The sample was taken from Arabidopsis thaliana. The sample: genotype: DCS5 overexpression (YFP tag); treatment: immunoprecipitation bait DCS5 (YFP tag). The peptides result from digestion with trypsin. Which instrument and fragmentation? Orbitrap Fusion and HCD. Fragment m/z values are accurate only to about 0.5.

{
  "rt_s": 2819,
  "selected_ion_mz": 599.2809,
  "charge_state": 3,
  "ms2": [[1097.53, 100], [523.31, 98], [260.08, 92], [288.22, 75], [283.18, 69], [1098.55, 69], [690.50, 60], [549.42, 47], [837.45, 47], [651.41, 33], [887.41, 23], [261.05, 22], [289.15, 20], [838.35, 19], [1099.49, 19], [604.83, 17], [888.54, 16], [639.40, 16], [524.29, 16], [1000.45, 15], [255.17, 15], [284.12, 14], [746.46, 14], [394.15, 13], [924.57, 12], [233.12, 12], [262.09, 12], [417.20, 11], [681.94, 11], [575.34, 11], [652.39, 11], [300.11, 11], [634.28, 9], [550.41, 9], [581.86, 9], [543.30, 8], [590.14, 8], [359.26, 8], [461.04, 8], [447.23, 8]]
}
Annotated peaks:
260.08,a2
288.22,b2
289.15,y2
417.20,b3
523.31,y4
524.29,y4 isotope
543.30,a5
549.42,y8 2+
634.28,y5-NH3
651.41,y5
652.39,y5 isotope
690.50,y11 2+
837.45,y6
838.35,y6 isotope
1000.45,y7
1097.53,y8
1098.55,y8 isotope
Putative IDs:
  TWEPGQPYWQPHNR	0.99
Modifications: none
Chemical formula: C83H110N24O22
Monoisotopic mass: 1794.8227 Da
Mass error: -1.0 ppm
Matched intensity: 67%
Bonds covered: 8 of 13
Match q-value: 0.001
Peptide ends: one end was not made by the enzyme
Order not fixed by the main ion series: T1-W2, P4-Q6, P11-H12, N13-R14